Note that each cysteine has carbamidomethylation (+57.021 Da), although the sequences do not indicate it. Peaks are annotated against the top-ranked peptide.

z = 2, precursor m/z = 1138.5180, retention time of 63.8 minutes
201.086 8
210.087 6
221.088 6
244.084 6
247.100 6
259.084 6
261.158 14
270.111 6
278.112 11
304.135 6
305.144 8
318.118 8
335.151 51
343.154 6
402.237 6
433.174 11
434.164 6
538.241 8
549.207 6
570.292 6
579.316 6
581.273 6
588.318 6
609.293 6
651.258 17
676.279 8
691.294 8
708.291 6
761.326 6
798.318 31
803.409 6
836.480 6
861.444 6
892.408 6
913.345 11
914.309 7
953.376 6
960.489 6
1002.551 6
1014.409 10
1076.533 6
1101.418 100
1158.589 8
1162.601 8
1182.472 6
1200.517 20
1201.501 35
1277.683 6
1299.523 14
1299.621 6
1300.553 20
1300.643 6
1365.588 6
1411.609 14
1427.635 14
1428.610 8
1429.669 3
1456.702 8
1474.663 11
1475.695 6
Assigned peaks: y2 +CR 335.15, y5 +NSD 651.26, y6 +F 798.32, y7 +D 913.35, y8 +T 1014.41, y9 +S 1101.42, y10 +V 1200.52, y12 +QV 1427.64, b10 1076.53, y2-NH3 318.12, y10-H2O 1182.47, b11-NH3 1158.59
Sequence: GILGYTEDQVVSTDFNSDCR (90%)
Mods: only the fixed ones; Chemical formula: C95H146N26O37S; Bonds covered: 8 of 19; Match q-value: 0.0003; Precursor neutral mass: 2275.021 Da; Order taken from the database: G1-D8, Q9-V10, N16-D18, C19-R20

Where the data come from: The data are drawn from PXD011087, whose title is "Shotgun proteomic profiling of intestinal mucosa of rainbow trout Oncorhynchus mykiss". The sample comes from Oncorhynchus mykiss. Digestion protease: trypsin. The spectra were recorded on TripleTOF 5600.